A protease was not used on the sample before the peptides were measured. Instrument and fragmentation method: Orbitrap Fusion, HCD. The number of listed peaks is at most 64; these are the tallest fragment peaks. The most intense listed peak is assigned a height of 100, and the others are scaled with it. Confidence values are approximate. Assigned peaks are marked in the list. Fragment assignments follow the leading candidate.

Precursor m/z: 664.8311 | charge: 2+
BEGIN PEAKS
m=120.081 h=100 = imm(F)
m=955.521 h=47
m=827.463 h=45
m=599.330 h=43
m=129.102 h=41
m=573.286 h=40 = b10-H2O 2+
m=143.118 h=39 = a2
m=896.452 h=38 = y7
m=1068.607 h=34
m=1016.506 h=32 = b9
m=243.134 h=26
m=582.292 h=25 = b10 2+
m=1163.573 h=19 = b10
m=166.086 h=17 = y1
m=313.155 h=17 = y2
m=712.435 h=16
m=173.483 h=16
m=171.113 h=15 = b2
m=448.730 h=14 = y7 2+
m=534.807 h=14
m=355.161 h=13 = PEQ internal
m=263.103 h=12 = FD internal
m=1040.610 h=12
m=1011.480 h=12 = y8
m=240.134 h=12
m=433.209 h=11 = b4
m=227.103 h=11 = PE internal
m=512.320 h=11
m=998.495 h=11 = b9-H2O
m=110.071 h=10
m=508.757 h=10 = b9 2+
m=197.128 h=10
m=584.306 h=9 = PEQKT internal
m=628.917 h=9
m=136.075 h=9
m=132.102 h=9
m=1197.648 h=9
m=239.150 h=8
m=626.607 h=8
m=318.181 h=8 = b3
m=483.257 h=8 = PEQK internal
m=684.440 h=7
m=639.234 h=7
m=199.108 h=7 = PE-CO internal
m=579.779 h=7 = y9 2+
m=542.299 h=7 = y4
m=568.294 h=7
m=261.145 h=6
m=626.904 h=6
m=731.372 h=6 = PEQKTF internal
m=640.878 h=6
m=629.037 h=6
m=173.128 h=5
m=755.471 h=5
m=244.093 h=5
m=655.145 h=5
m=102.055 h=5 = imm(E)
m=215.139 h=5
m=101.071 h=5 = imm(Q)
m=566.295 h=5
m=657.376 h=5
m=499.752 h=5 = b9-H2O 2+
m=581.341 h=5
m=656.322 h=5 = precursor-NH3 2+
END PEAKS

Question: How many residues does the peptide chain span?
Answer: The peptide is 11 residues long.

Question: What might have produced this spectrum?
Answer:
* GLFDPEQKTFF (0.99)

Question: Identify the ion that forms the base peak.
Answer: The signal at m/z 120.081 is annotated imm(F): the immonium ion of phenylalanine.

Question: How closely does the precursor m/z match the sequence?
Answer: The mass error is +2.1 ppm, as the calculated m/z is 664.8297.